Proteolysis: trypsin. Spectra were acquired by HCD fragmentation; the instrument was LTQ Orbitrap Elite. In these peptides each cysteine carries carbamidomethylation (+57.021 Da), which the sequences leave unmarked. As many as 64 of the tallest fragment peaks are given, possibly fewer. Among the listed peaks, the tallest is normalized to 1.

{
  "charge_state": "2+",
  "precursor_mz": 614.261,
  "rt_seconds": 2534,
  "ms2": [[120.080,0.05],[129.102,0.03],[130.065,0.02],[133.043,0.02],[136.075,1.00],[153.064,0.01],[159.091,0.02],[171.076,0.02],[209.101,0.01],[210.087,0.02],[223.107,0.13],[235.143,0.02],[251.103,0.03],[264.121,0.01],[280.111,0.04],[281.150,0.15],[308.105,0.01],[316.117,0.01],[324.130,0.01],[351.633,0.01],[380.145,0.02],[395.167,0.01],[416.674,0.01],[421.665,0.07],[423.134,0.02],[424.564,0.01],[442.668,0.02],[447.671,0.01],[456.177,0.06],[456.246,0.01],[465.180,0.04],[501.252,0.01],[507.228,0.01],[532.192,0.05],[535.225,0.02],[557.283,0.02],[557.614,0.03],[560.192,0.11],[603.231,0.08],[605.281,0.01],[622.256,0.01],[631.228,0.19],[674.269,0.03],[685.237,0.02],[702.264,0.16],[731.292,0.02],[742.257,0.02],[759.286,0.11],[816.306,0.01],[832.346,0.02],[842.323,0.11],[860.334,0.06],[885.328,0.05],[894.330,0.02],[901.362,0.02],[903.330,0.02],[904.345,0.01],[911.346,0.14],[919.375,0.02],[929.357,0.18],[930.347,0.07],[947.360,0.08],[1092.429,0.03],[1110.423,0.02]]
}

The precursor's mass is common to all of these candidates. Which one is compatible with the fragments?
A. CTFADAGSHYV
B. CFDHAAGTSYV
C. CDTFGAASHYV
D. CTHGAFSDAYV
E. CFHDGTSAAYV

(B)

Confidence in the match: 0.99
Fragment annotation: 120.080 is F immonium | 133.043 is a(1) | 136.075 is Y immonium | 209.101 is internal-HA | 223.107 is internal-SY-CO | 251.103 is internal-SY | 280.111 is a(2) | 281.150 is y(2) | 308.105 is b(2) | 316.117 is b(5)++ | 324.130 is internal-DHA | 351.633 is b(6)++ | 380.145 is b(7)++ | 395.167 is internal-DHAA | 421.665 is b(8)-H2O++ | 423.134 is b(3) | 465.180 is b(9)-H2O++ | 532.192 is a(4) | 560.192 is b(4) | 603.231 is a(5) | 631.228 is b(5) | 674.269 is a(6) | 702.264 is b(6) | 731.292 is a(7) | 759.286 is b(7) | 842.323 is b(8)-H2O | 860.334 is b(8) | 919.375 is a(9) | 929.357 is b(9)-H2O | 947.360 is b(9) | 1092.429 is b(10)-H2O | 1110.423 is b(10)